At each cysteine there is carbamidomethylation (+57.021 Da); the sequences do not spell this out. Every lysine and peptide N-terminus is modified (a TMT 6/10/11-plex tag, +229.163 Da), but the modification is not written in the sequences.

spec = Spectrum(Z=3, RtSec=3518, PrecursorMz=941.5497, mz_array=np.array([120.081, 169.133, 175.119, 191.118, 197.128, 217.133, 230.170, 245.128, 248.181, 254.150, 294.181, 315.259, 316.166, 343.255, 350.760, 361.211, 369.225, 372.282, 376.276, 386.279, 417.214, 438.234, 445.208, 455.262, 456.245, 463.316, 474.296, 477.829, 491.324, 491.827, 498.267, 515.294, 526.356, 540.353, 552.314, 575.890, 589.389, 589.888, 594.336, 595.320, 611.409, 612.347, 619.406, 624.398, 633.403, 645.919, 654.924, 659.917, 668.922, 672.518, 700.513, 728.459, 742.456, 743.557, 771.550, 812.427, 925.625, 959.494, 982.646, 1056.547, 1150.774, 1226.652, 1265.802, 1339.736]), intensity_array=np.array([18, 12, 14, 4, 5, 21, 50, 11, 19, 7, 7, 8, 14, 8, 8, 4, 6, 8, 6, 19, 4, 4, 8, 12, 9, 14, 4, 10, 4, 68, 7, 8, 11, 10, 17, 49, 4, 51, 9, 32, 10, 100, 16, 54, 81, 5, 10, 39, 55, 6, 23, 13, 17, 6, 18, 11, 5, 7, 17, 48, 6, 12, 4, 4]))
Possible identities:
#1 LKAPGGPVSAFLGIPFAEPPVGSR	99%
PTMs: only the fixed ones | Monoisotopic mass: 2821.6260 Da | Precursor mass error: +0.4 ppm | Bond coverage: 17 of 23 | Source protein: Acetylcholinesterase (Ache, P37136) | Protein positions: 53-76 | Taxon: Rattus norvegicus | Residues the ladder does not order: P4-G5, G13-I14, A17-E18, P20-S23
Peak assignments:
612.347  y6
633.403  b9²⁺
491.827  b6²⁺
668.922  b10²⁺
624.398  b9-H2O²⁺
589.888  b8²⁺
230.170  whole tag
1056.547  y10
659.917  b10-H2O²⁺
595.320  y6-NH3
700.513  b2
217.133  internal PF-CO
386.279  b3²⁺
771.550  b3
120.081  Imm-F
982.646  b6
742.456  b11²⁺
175.119  y1
316.166  internal PFA
463.316  b5²⁺
1226.652  y12
169.133  internal PV-CO
526.356  internal KAP
812.427  y8
245.128  internal PF
540.353  b7²⁺
594.336  y6-H2O
343.255  b1
350.760  b2²⁺
315.259  a1
515.294  y5
445.208  internal PFAE
294.181  internal PPV
959.494  y9
254.150  internal GPV
498.267  y5-NH3
743.557  a3
672.518  a2
197.128  internal PV
925.625  b5
1339.736  y13
438.234  internal PPVGS
1265.802  b9

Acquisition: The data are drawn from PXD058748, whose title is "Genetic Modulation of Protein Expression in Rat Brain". Organism(s): Rattus norvegicus. Recorded for this sample: material: whole brain. The sample was digested using trypsin. Measured on Orbitrap Fusion (HCD).